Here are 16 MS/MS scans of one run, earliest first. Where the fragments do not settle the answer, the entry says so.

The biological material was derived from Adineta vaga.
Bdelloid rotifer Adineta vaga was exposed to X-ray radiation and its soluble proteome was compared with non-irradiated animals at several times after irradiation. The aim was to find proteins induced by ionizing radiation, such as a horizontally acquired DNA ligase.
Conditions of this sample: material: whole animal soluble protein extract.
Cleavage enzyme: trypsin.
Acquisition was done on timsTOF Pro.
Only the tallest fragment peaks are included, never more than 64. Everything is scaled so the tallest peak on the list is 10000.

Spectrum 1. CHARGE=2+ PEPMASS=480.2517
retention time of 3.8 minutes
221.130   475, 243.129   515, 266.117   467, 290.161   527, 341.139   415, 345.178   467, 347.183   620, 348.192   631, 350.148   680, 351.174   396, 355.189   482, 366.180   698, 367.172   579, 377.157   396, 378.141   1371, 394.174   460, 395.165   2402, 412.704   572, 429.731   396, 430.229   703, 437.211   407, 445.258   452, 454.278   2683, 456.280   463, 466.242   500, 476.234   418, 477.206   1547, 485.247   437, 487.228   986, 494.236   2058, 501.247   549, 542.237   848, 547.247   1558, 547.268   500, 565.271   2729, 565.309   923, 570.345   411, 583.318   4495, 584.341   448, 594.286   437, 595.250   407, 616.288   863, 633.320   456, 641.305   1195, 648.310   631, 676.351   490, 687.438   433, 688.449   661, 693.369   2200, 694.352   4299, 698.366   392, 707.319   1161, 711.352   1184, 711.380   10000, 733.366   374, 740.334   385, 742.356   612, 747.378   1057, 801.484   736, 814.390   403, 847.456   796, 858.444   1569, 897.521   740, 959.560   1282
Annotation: 221.130 -> a2; 347.183 -> y6-H2O²⁺; 366.180 -> int. EHV; 377.157 -> int. QEH-H2O; 395.165 -> int. QEH; 429.731 -> y7²⁺; 454.278 -> y4; 494.236 -> int. QEHV; 542.237 -> int. FQEH; 565.309 -> y5-H2O; 583.318 -> y5; 693.369 -> y6-H2O; 694.352 -> y6-NH3; 711.380 -> y6; 742.356 -> b6; 858.444 -> y7
Hits:
1. TFQEHVAK (0.90)

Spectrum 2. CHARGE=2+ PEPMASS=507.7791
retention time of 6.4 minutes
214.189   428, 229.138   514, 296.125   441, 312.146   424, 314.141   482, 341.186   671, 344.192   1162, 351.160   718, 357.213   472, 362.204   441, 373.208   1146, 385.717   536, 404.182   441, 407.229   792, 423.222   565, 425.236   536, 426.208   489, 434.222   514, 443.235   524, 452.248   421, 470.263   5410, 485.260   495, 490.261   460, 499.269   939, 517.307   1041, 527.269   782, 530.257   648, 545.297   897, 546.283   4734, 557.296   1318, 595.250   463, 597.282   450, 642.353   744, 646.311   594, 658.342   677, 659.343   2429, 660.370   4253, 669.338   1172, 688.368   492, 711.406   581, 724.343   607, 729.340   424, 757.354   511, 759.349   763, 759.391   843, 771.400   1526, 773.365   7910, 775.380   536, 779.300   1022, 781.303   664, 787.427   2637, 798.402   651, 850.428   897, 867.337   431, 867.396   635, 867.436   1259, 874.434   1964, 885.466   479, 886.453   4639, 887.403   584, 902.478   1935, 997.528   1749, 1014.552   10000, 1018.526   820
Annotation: 214.189 -> a2; 357.213 -> b3; 373.208 -> y3; 452.248 -> y4-H2O; 470.263 -> y4; 499.269 -> precursor-NH3²⁺; 527.269 -> b5-H2O; 545.297 -> b5; 557.296 -> y5; 642.353 -> b6; 658.342 -> y6; 773.365 -> y7; 886.453 -> y8
Hits:
1. KIDTSPTPR (0.80)
2. something unlisted (0.20)

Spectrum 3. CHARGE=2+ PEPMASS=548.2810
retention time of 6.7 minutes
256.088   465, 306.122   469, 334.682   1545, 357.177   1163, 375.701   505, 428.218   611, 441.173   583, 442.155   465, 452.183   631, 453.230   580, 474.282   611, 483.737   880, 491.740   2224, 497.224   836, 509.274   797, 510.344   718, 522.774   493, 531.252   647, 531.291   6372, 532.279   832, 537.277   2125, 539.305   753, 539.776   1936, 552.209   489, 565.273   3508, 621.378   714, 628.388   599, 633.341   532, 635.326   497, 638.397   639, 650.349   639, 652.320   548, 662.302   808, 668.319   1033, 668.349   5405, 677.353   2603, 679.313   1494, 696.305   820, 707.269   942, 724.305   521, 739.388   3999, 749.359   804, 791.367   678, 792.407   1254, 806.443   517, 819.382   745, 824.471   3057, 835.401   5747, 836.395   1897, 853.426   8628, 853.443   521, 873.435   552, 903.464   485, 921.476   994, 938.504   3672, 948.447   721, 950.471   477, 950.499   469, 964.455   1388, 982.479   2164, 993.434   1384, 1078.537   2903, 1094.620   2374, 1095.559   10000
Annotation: 334.682 -> y5²⁺; 357.177 -> b3; 428.218 -> b4; 491.740 -> y8²⁺; 531.291 -> y4; 537.277 -> a5; 539.776 -> precursor-NH3²⁺; 565.273 -> b5; 650.349 -> y5-H2O; 668.349 -> y5; 739.388 -> y6; 792.407 -> b7; 835.401 -> y7-H2O; 836.395 -> y7-NH3; 853.426 -> y7; 964.455 -> y8-H2O; 982.479 -> y8; 1095.559 -> precursor
Hits:
1. LENAHLNER (0.95)
Another precursor seems to contribute: SANGEQHLLK/2 at m/z 548.79, with 510.344 -> y4; 638.397 -> y5; 724.305 -> b7; 824.471 -> y7; 938.504 -> y8; 950.471 -> b9

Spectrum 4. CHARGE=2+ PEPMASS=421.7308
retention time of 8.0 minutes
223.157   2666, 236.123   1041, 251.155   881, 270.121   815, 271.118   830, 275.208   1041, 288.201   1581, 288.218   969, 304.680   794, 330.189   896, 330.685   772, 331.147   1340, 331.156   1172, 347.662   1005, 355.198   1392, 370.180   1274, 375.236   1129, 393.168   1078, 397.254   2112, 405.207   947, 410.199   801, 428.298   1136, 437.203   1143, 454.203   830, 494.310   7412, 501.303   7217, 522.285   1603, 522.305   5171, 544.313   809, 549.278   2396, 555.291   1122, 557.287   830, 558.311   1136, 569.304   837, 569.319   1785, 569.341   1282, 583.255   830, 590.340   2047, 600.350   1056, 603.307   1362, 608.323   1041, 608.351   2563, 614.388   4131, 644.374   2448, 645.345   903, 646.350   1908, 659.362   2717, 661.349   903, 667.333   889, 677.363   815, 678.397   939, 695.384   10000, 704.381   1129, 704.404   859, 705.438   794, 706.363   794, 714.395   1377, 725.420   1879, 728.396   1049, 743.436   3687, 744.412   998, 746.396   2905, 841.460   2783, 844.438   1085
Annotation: 304.680 -> y5²⁺; 397.254 -> y3; 494.310 -> y4; 583.255 -> b5; 608.351 -> y5; 695.384 -> y6
Hits:
1. FSNPHIK (0.80)
2. something unlisted (0.20)

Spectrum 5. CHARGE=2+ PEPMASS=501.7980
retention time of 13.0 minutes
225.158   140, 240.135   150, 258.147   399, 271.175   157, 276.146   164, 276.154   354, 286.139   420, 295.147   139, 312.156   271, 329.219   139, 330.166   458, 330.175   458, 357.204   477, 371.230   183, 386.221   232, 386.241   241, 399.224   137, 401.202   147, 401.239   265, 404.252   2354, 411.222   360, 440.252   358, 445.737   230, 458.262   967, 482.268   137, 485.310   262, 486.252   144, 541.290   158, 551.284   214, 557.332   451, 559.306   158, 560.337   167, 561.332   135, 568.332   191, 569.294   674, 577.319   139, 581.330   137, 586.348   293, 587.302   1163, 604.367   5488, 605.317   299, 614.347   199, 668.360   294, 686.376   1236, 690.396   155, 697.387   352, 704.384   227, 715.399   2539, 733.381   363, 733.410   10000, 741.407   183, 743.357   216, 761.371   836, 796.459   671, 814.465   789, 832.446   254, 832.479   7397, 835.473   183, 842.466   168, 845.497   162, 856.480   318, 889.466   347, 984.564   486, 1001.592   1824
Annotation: 258.147 -> y2-H2O; 276.154 -> y2; 312.156 -> int. VET-H2O; 329.219 -> int. TVK; 330.166 -> int. VET; 371.230 -> a4; 386.241 -> y3-H2O; 399.224 -> b4; 404.252 -> y3; 458.262 -> int. ETVK; 485.310 -> y4-H2O; 581.330 -> b6-H2O; 604.367 -> y5; 715.399 -> y6-H2O; 733.410 -> y6; 814.465 -> y7-H2O; 832.479 -> y7; 856.480 -> b8
Hits:
1. GIVETVKEK (0.45)
2. GLVETVKEK (0.45)

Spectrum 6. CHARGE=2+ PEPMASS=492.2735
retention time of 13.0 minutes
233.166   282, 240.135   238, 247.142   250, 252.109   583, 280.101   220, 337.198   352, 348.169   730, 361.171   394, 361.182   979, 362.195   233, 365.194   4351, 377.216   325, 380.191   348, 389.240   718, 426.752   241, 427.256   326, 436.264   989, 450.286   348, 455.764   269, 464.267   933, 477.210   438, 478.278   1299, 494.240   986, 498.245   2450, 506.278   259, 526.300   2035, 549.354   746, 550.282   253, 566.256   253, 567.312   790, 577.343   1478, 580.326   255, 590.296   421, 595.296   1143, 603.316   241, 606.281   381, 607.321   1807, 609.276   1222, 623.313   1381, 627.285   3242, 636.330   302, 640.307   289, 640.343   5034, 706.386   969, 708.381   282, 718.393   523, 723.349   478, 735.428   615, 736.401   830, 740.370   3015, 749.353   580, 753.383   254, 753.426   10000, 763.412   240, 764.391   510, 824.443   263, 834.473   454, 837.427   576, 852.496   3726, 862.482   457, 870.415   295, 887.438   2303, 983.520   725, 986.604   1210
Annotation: 252.109 -> int. NH; 365.194 -> int. INH; 377.216 -> y6²⁺; 380.191 -> int. HIE; 389.240 -> y3; 426.752 -> y7²⁺; 478.278 -> int. INHI; 494.240 -> int. NHIE; 526.300 -> y4; 623.313 -> y5-NH3; 640.343 -> y5; 708.381 -> b6; 736.401 -> y6-NH3; 753.426 -> y6; 837.427 -> b7; 852.496 -> y7
Hits:
1. MVINHIEK (0.99)

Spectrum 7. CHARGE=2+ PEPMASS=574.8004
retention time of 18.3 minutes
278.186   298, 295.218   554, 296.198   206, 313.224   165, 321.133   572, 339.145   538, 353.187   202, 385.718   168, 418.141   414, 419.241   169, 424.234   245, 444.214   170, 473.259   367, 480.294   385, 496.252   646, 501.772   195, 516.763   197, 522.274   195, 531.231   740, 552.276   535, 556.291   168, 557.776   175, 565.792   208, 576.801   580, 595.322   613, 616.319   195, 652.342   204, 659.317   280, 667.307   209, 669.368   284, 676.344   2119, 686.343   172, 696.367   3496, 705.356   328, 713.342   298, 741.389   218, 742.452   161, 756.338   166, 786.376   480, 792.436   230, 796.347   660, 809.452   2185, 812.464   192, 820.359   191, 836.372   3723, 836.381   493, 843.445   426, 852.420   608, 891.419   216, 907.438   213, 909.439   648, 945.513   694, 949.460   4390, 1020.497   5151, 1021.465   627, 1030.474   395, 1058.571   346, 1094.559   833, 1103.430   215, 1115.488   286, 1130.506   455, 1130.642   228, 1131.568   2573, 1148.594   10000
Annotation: 295.218 -> b3-H2O; 296.198 -> b3-NH3; 313.224 -> b3; 418.141 -> int. C(cam)QE; 419.241 -> y3; 473.259 -> b4; 565.792 -> precursor-H2O²⁺; 659.317 -> y5-NH3; 676.344 -> y5; 713.342 -> b6-NH3; 836.372 -> y6; 843.445 -> b7; 949.460 -> y7; 1020.497 -> y8; 1148.594 -> precursor
Hits:
1. KALC(cam)QEIMR (0.90)

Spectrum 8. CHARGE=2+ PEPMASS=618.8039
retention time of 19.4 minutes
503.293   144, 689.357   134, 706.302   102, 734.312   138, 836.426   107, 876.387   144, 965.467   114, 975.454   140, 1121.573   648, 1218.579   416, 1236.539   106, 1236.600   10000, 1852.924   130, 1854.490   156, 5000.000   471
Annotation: 689.357 -> y7; 836.426 -> y8; 965.467 -> y9; 975.454 -> b9; 1121.573 -> y10; 1236.600 -> precursor
Hits:
1. DREFGDAAISR (0.90)

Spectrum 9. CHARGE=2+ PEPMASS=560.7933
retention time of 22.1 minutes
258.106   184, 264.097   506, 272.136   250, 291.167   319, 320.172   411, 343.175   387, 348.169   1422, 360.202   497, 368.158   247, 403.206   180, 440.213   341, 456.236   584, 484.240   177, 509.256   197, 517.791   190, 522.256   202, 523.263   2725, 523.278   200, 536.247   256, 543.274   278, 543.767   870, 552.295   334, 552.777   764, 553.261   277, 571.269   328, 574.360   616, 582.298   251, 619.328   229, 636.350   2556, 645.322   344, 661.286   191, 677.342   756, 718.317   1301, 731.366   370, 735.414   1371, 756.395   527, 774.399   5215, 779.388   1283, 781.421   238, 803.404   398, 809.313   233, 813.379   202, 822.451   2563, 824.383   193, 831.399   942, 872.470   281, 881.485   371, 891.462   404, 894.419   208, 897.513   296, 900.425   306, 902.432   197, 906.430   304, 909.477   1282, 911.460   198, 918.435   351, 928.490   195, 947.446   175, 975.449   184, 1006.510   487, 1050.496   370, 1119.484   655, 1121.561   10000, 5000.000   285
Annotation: 272.136 -> y2-NH3; 343.175 -> y3-NH3; 360.202 -> y3; 368.158 -> b4-H2O; 403.206 -> y7-NH3²⁺; 523.263 -> y4; 619.328 -> y5-NH3; 636.350 -> y5; 735.414 -> y6; 822.451 -> y7; 891.462 -> y8-H2O; 909.477 -> y8
Hits:
1. NPSSVIYANR (0.99)

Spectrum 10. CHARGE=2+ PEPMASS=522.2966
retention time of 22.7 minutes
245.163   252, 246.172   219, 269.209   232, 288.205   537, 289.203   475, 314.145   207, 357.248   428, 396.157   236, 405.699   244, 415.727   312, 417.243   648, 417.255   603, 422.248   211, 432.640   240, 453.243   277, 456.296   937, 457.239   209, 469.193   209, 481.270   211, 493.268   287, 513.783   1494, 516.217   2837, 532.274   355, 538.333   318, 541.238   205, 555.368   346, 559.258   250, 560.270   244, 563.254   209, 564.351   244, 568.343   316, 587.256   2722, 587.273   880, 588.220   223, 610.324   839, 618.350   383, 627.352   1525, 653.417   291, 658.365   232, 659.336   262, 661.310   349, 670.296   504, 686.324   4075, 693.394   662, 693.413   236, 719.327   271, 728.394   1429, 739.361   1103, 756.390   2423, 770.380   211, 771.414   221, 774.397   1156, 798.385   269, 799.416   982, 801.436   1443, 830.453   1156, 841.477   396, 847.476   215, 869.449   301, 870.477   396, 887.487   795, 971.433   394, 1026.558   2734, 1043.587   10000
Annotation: 288.205 -> y2; 417.243 -> y3; 513.783 -> precursor-NH3²⁺; 532.274 -> y4; 610.324 -> b5-NH3; 627.352 -> b5; 728.394 -> a6; 739.361 -> b6-NH3; 756.390 -> b6; 774.397 -> y6; 887.487 -> y7; 1043.587 -> precursor
Hits:
1. RLEIDEIR (0.45)
2. RVLEEEIR (0.30)
3. something unlisted (0.25)

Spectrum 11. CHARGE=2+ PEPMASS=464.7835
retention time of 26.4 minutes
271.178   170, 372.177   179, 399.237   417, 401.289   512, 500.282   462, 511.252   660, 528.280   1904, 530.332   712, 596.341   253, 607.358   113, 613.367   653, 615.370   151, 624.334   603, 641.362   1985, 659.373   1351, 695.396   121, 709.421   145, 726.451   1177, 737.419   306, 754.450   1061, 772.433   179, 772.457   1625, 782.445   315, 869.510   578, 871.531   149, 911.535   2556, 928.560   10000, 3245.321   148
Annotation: 271.178 -> y2-NH3; 372.177 -> int. LEE; 399.237 -> b3; 401.289 -> y3; 500.282 -> a4; 511.252 -> b4-NH3; 528.280 -> b4; 530.332 -> y4; 613.367 -> a5; 624.334 -> b5-NH3; 641.362 -> b5; 659.373 -> y5; 726.451 -> a6; 737.419 -> b6-NH3; 754.450 -> b6; 772.457 -> y6; 928.560 -> precursor
Hits:
1. RLEELLR (0.40)
2. RIEELLR (0.40)
3. RIEEILR (0.10)

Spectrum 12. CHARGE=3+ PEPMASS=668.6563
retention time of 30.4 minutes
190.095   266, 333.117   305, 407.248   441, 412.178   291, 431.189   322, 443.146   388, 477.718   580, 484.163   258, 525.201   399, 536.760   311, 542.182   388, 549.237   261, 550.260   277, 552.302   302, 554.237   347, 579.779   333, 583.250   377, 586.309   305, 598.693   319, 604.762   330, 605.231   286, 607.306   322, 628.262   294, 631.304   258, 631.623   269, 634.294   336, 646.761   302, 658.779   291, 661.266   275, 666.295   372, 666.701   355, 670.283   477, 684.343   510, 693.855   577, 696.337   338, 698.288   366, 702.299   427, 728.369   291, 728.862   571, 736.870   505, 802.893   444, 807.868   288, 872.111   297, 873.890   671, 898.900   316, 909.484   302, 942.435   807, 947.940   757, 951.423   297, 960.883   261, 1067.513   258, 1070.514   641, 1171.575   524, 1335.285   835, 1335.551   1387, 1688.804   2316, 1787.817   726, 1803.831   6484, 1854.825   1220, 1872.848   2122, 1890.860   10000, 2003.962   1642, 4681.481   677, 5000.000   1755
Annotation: 684.343 -> y5; 702.299 -> b7-H2O; 728.369 -> y12-NH3²⁺; 736.870 -> y12²⁺; 942.435 -> y7; 1070.514 -> y8; 1171.575 -> y9; 1688.804 -> y14; 1803.831 -> y15; 1872.848 -> y16-H2O; 1890.860 -> y16; 2003.962 -> precursor
Hits:
1. LSDSESTLTKEEYDKMK (0.98)

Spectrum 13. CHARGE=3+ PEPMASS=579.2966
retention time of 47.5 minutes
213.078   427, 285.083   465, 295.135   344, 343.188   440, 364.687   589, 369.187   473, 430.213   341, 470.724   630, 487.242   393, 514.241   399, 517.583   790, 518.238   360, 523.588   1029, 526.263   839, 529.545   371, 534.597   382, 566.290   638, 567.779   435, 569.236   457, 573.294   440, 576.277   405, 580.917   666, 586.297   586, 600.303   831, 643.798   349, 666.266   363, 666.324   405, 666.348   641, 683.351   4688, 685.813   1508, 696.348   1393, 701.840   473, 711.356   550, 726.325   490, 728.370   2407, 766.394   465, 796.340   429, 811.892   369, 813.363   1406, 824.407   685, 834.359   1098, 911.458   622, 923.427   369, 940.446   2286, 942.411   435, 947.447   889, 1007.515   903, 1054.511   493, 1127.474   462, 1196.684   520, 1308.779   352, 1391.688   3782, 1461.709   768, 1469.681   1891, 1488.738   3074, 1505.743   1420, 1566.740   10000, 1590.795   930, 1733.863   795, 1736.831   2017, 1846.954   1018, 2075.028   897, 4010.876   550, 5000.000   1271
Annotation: 364.687 -> b6²⁺; 470.724 -> b8²⁺; 573.294 -> precursor-H2O³⁺; 586.297 -> y4; 600.303 -> b5; 666.324 -> y5-NH3; 683.351 -> y5; 728.370 -> b6; 911.458 -> y7; 923.427 -> b8-NH3; 940.446 -> b8
Hits:
1. TLRDNQPDIPTFYR (0.90)

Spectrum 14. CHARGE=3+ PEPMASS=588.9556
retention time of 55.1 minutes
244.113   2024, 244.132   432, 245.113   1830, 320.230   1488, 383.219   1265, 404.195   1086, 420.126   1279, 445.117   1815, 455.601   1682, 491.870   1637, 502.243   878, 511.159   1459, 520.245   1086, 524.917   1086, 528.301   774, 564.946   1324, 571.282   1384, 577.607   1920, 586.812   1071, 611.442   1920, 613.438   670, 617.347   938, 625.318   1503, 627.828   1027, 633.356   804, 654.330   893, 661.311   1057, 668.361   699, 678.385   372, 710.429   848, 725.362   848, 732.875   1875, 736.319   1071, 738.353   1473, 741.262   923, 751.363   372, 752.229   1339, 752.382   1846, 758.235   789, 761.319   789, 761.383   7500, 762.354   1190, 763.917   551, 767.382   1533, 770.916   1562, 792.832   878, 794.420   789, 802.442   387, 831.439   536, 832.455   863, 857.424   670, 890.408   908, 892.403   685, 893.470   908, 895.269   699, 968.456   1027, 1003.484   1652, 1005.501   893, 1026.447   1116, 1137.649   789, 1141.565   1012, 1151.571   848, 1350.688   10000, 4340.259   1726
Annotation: 244.113 -> b2; 502.243 -> y8²⁺; 625.318 -> b6; 732.875 -> y12²⁺; 752.382 -> y13-H2O²⁺; 761.383 -> y13²⁺; 762.354 -> b7; 890.408 -> y7; 1003.484 -> y8; 1350.688 -> y11
Hits:
1. GWGNPLHLQELC(cam)ANR (0.80)
2. something unlisted (0.20)

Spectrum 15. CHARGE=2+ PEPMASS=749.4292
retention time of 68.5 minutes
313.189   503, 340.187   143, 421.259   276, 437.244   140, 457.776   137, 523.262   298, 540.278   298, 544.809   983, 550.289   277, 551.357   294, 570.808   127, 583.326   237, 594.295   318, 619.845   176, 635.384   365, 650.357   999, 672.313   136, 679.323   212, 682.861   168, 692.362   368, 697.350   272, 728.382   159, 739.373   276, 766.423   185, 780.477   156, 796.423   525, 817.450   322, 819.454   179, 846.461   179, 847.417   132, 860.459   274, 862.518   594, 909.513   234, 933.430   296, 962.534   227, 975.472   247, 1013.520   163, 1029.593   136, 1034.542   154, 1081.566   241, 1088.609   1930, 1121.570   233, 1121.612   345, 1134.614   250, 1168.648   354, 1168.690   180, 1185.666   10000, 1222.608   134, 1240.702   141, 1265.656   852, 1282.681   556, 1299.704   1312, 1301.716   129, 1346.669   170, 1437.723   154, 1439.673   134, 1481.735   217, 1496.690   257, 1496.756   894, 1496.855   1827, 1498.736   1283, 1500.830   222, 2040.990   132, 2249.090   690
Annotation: 313.189 -> b3; 340.187 -> int. PEL; 421.259 -> y3; 544.809 -> y9²⁺; 635.384 -> y5; 650.357 -> y11²⁺; 862.518 -> y7; 1088.609 -> y9; 1168.648 -> y10-NH3; 1185.666 -> y10; 1282.681 -> y11-NH3; 1299.704 -> y11
Hits:
1. VVNPPELNTIVFR (0.95)

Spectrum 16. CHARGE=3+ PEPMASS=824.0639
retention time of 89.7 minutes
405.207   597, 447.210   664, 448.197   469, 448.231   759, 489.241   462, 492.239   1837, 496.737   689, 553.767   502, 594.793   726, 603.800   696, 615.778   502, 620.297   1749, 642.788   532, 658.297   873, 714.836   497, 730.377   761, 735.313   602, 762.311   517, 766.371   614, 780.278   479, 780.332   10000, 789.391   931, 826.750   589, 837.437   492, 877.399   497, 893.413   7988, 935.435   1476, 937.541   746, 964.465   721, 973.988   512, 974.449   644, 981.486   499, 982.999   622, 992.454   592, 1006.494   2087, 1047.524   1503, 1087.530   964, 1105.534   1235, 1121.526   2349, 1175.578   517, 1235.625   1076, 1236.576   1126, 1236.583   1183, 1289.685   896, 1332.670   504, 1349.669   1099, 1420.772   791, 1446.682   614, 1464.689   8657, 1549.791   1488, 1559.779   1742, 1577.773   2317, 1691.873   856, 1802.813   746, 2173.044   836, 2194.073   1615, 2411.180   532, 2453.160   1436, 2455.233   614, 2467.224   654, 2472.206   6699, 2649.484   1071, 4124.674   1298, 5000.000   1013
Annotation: 405.207 -> b3; 447.210 -> y8²⁺; 789.391 -> b13²⁺; 877.399 -> b7; 893.413 -> y8; 974.449 -> b8-H2O; 992.454 -> b8; 1006.494 -> y9; 1087.530 -> b9-H2O; 1105.534 -> b9; 1446.682 -> b12-H2O; 1464.689 -> b12; 1559.779 -> b13-H2O; 1577.773 -> b13; 2194.073 -> y19
Hits:
1. EFKPYDPDIDIMLGDMNSLTR (0.20)
2. EFKPYDPDIDILMGDMNSLTR (0.15)
3. something unlisted (0.65)